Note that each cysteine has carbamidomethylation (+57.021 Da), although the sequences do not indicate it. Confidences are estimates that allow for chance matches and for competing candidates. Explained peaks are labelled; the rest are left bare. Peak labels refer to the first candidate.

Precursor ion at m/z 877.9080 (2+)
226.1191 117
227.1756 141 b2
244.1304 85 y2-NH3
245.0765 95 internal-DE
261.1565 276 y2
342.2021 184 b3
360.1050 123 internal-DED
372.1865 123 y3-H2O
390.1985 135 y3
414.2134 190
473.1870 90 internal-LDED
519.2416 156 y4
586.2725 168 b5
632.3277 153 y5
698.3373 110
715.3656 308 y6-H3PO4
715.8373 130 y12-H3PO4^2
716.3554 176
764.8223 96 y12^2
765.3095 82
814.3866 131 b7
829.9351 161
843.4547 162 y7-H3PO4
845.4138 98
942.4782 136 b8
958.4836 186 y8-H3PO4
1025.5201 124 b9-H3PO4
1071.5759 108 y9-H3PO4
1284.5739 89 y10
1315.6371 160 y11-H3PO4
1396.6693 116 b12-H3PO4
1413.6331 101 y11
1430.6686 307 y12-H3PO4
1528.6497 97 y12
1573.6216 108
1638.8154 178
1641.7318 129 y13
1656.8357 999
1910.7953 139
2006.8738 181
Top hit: LLDEDLDKT[+79.9663]LEENK - very strong
Elemental formula: C71H120N17O32P
Monoisotopic mass: 1753.8023 Da
Explained intensity: 62%
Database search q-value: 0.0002
From protein: Kinesin-like protein KIF20B (KIF20B, Q96Q89)
Taxon: Homo sapiens
Measured neutral mass: 1753.801 Da
Residues the ladder does not order: L6-D7, N13-K14

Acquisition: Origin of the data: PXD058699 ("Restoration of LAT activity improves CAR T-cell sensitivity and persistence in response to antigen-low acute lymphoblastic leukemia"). Sample origin: Homo sapiens. Digestion enzyme: trypsin. Run on Q Exactive HF-X. Peaks come from MaxQuant's processed lists, in which most multiply charged fragments are given as 1+.